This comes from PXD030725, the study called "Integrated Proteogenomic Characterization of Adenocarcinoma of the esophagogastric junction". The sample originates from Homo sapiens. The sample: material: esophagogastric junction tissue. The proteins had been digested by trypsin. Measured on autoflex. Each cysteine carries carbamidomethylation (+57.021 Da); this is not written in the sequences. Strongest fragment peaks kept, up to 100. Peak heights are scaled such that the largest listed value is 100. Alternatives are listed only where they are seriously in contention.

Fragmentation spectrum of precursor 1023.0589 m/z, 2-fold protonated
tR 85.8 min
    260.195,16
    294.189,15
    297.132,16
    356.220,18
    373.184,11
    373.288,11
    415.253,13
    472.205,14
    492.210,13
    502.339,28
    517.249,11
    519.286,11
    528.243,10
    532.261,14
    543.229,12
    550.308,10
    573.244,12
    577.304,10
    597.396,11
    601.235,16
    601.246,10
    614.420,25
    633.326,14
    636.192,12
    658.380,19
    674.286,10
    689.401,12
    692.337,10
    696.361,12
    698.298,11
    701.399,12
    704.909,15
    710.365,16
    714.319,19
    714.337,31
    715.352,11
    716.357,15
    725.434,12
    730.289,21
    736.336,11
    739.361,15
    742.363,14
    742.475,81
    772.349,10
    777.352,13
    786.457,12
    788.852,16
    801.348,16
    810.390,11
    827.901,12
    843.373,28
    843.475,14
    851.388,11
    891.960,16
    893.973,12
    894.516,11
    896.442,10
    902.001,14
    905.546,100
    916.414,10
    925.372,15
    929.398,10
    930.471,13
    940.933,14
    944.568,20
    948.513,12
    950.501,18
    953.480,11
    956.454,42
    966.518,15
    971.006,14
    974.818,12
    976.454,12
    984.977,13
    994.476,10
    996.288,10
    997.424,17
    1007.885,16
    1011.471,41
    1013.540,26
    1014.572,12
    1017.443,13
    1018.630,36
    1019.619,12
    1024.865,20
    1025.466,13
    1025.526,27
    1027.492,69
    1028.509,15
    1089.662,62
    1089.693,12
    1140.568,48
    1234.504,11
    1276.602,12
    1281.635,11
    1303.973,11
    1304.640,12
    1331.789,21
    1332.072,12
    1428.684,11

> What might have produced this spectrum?
LENDLEELALYQIQLLK, probability 99%

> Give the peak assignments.
260.20 -> y2 | 373.29 -> y3 | 472.21 -> b4 | 597.40 -> y5-NH3 | 614.42 -> y5 | 714.34 -> b6 | 742.48 -> y6 | 843.37 -> b7 | 902.00 -> y15++ | 905.55 -> y7 | 956.45 -> b8 | 966.52 -> y16++ | 1018.63 -> y8 | 1027.49 -> b9 | 1089.66 -> y9 | 1140.57 -> b10 | 1331.79 -> y11

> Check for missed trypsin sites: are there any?
None present.

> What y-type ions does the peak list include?
y2, y3, y5, y6, y7, y8, y9, y11, y15 and y16.

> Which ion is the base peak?
What appears at m/z 905.546 is y7, namely the last 7 residues (YQIQLLK), charge 1+.

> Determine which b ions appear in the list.
b4, b6, b7, b8, b9 and b10.